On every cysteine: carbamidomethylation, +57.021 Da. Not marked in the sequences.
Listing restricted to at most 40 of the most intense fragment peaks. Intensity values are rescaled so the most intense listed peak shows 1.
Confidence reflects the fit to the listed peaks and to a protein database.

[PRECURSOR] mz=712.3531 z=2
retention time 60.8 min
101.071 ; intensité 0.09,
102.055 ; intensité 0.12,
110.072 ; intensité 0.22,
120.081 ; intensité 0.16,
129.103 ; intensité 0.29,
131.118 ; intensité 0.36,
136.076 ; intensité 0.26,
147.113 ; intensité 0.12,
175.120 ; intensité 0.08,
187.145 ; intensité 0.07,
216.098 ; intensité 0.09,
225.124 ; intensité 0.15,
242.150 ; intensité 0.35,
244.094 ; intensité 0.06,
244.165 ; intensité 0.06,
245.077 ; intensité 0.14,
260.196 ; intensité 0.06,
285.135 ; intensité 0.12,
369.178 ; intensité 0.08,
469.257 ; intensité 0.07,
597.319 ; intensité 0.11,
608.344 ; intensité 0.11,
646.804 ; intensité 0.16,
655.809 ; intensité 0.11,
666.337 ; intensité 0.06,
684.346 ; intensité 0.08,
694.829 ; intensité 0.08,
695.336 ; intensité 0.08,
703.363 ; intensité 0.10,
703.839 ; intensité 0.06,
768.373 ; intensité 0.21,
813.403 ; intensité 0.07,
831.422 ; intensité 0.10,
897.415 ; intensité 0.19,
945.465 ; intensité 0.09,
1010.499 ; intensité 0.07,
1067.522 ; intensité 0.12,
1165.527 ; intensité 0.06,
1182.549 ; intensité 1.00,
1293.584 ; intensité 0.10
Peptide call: LQN(+0.98)GLECGGAYLK - medium, 75%; LQN(+0.98)GLECGGAYIK - very low, 25%
Leucine and isoleucine cannot be told apart here.
Neutral mass: 1422.692 Da
Interpreted peaks (best match):
101.071 ; intensité 0.09 <immonium Q>,
102.055 ; intensité 0.12 <immonium E>,
110.072 ; intensité 0.22 <?>,
120.081 ; intensité 0.16 <?>,
129.103 ; intensité 0.29 <y1-H2O>,
131.118 ; intensité 0.36 <?>,
136.076 ; intensité 0.26 <immonium Y>,
147.113 ; intensité 0.12 <y1>,
175.120 ; intensité 0.08 <?>,
187.145 ; intensité 0.07 <?>,
216.098 ; intensité 0.09 <internal QN(+0.98)-CO>,
225.124 ; intensité 0.15 <b2-NH3>,
242.150 ; intensité 0.35 <b2>,
244.094 ; intensité 0.06 <internal QN(+0.98)>,
244.165 ; intensité 0.06 <?>,
245.077 ; intensité 0.14 <?>,
260.196 ; intensité 0.06 <y2>,
285.135 ; intensité 0.12 <?>,
369.178 ; intensité 0.08 <?>,
469.257 ; intensité 0.07 <?>,
597.319 ; intensité 0.11 <?>,
608.344 ; intensité 0.11 <y6>,
646.804 ; intensité 0.16 <y12-H2O 2+>,
655.809 ; intensité 0.11 <y12 2+>,
666.337 ; intensité 0.06 <?>,
684.346 ; intensité 0.08 <?>,
694.829 ; intensité 0.08 <?>,
695.336 ; intensité 0.08 <?>,
703.363 ; intensité 0.10 <?>,
703.839 ; intensité 0.06 <precursor-NH3 2+>,
768.373 ; intensité 0.21 <y7>,
813.403 ; intensité 0.07 <?>,
831.422 ; intensité 0.10 <?>,
897.415 ; intensité 0.19 <y8>,
945.465 ; intensité 0.09 <?>,
1010.499 ; intensité 0.07 <y9>,
1067.522 ; intensité 0.12 <y10>,
1165.527 ; intensité 0.06 <y11-NH3>,
1182.549 ; intensité 1.00 <y11>,
1293.584 ; intensité 0.10 <y12-NH3>

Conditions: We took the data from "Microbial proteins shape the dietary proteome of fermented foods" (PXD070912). The sample: material: tempeh; extract: SDS lysate, S-Trap tryptic peptides. Digestion of the proteins employed trypsin. Measured on Orbitrap Exploris 480 (HCD).